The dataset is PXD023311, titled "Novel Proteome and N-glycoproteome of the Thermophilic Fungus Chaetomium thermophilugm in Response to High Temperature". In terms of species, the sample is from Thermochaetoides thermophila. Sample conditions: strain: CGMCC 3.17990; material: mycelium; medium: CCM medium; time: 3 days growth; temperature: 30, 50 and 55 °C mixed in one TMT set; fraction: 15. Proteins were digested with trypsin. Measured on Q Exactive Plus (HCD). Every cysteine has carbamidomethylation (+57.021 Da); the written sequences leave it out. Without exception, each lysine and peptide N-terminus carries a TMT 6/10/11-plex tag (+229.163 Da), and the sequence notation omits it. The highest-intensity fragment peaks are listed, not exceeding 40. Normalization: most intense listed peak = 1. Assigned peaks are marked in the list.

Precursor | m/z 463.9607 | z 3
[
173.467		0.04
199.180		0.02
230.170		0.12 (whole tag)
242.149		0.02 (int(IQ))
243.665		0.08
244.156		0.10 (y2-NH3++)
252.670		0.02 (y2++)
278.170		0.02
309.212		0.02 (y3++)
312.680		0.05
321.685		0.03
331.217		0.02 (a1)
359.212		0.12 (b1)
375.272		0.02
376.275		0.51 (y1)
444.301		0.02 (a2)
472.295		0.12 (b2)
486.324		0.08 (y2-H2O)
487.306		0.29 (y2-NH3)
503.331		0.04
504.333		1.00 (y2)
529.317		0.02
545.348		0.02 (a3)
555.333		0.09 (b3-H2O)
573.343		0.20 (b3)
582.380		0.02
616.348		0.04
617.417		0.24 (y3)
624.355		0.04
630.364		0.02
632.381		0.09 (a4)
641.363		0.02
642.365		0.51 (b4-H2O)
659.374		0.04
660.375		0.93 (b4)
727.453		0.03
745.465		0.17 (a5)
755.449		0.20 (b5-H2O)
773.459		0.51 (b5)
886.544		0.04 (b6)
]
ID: ELTSLIQK (secure, 99%)
Molecular formula: C57[13C]8H114N12[15N]2O18; Calculated mass: 1388.8645 Da; Intensity explained: 91%; Bond coverage: 7 of 7; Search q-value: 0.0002; Protein: 40S ribosomal protein S3 (CTHT_0026360, G0S6I7); Position in protein: 71-78; Organism: Chaetomium thermophilum; Neutral mass: 1388.860 Da